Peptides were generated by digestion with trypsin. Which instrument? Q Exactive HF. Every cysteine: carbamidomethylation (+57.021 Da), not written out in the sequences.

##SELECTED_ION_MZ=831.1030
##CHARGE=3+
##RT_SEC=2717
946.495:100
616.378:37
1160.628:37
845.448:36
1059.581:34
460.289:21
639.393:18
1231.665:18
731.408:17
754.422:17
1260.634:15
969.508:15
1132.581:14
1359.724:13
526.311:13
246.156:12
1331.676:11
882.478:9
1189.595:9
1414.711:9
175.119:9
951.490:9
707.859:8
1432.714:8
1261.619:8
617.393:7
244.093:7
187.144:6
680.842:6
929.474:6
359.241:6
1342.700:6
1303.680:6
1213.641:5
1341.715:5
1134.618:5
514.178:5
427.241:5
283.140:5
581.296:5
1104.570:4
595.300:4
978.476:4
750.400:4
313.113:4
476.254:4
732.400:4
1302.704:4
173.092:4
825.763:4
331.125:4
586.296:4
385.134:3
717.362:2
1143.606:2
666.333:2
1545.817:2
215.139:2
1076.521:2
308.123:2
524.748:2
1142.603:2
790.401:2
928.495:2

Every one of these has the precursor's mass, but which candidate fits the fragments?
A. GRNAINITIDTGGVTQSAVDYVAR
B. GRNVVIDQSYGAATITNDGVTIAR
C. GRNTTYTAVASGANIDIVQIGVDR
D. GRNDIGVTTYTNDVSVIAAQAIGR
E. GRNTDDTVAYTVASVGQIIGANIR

Selected: B, GRNVVIDQSYGAATITNDGVTIAR.

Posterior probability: 0.99
Labelled peaks:
ion	m/z
internal AT	173.092
y1	175.119
internal TI-CO	187.144
internal TI	215.139
internal DQ	244.093
y2	246.156
internal SYG	308.123
internal DQS-H2O	313.113
internal DQS	331.125
y3	359.241
b4	427.241
y4	460.289
b9-H2O++	476.254
b5	526.311
b11-H2O++	586.296
b11++	595.300
y6	616.378
b6	639.393
b14-H2O++	707.859
y7	731.408
b7	754.422
y8	845.448
b8	882.478
y9-NH3	929.474
y9	946.495
b9	969.508
y10	1059.581
b10	1132.581
y11-NH3	1143.606
y11	1160.628
b11	1189.595
y12	1231.665
b12	1260.634
y13	1302.704
a13	1303.680
b13	1331.676
y14-H2O	1341.715
y14-NH3	1342.700
y14	1359.724
b14-H2O	1414.711
b14	1432.714
b15	1545.817